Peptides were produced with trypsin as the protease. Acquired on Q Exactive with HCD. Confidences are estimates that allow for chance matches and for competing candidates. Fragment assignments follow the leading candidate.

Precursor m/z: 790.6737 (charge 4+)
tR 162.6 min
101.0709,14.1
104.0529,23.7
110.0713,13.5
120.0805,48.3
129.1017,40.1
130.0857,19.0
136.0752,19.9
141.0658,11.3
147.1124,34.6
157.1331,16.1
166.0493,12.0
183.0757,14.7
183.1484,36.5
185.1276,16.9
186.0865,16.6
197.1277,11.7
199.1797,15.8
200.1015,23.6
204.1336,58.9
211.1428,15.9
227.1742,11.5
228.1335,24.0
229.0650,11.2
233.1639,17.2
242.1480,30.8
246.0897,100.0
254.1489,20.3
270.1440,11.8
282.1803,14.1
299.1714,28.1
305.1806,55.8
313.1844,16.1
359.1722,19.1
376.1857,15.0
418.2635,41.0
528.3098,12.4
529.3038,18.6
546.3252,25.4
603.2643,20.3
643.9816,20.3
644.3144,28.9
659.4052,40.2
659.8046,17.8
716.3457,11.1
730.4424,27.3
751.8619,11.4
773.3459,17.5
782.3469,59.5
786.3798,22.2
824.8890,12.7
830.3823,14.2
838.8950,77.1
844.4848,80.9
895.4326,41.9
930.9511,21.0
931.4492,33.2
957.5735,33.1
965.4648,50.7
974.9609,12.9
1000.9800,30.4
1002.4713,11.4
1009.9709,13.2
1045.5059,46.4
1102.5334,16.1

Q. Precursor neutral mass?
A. 3158.666 Da, the result of (m/z minus 1.00728) times 4.

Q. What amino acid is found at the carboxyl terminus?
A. Residue: lysine (K).

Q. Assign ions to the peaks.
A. 101.07: immonium Q | 104.05: immonium M | 110.07: immonium H | 120.08: immonium F | 129.10: y1-H2O | 130.09: y1-NH3 | 147.11: y1 | 157.13: internal AI-CO | 183.15: internal IP-CO | 185.13: internal AI | 186.09: internal NA | 197.13: internal PV | 199.18: internal II-CO | 204.13: y2 | 211.14: internal IP | 227.17: internal II | 228.13: internal NI | 229.07: b2-NH3 | 242.15: internal LQ | 246.09: b2 | 299.17: internal LNA | 305.18: y3 | 313.18: internal ALQ | 359.17: b3 | 418.26: y4 | 528.31: y5-H2O | 546.33: y5 | 659.41: y6 | 730.44: y7 | 773.35: b14-H2O 2+ | 782.35: b14 2+ | 830.38: b15-NH3 2+ | 838.90: b15 2+ | 844.48: y8 | 895.43: b16 2+ | 930.95: b17 2+ | 931.45: b17 2+ M+1 | 957.57: y9 | 965.46: b18-H2O 2+ | 1000.98: b19-H2O 2+ | 1045.51: b20 2+

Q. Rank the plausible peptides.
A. MNIPVFHDDQHGTAIIASAALLNALQITGK
How sure: very strong
Other candidates: none

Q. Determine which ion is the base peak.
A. Peak m/z 246.0897 -> b2: the first 2 residues (MN), charge 1+.

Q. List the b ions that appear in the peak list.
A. b2, b3, b14, b15, b16, b17 and b20.